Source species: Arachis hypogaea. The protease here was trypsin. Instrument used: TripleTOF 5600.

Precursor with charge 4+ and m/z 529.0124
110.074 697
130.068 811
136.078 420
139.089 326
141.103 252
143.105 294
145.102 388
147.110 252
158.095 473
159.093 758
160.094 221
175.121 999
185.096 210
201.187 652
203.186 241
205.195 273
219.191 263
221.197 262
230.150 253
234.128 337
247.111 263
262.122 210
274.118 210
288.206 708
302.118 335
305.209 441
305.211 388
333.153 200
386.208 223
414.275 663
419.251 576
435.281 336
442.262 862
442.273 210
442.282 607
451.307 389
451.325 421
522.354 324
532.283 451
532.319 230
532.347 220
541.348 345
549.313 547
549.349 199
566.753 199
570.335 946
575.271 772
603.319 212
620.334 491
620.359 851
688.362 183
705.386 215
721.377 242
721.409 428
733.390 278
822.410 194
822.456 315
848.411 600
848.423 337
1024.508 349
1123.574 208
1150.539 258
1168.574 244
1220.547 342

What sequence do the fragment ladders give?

The neutral mass of the precursor (m/z 529.0124, 4+) is 2112.020 Da.

Here is the y series, read from the C-terminus and starting from water plus a proton (19.018):
y1 175.121: +156.103 = R
y2 288.206: +113.085 = L/I
y3 435.281: +147.075 = F
y4 549.313: +114.032 = N
y5 620.359: +71.046 = A
y6 721.409: +101.050 = T
y7 822.456: +101.047 = T
From the final y ion to the full peptide (MH+): 1290.57 = a gap that this step does not resolve

b ladder from the N-terminus, baseline proton = 1.007:
b1 442.273: +441.266 = H with the terminal +304.21
b2 570.335: +128.062 = Q
b3 733.390: +163.055 = Y
b4 848.423: +115.033 = D
b ion 1220.547: +372.124 = a gap that this step does not resolve

Across the two ladders, b 1220.547 to the complement of y 822.456: 71.03 = A

Combined: (itraq8)-HQYD<gap 372.124>ATTANFLR. These steps give only the mass of each gap. L stands for leucine or isoleucine, which have the same mass.

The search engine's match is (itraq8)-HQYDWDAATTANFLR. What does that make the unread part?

372.124 Da is WDA, whose residues add up to 372.143.
Peptide mass: 2112.033 Da (calculated).

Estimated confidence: 99%
Annotation: 110.074 is imm H, 136.078 is imm Y, 158.095 is y1-NH3, 159.093 is imm W, 160.094 is imm W iso1, 175.121 is y1, 234.128 is internal NF-CO, 262.122 is internal NF, 274.118 is internal DW-CO, 288.206 is y2, 302.118 is internal DW, 414.275 is a1, 435.281 is y3, 442.273 is b1, 532.283 is y4-NH3, 549.313 is y4, 566.753 is b6-NH3^2, 570.335 is b2, 575.271 is b6^2, 603.319 is y5-NH3, 620.359 is y5, 705.386 is a3, 721.409 is y6, 733.390 is b3, 822.456 is y7, 848.423 is b4, 1220.547 is b7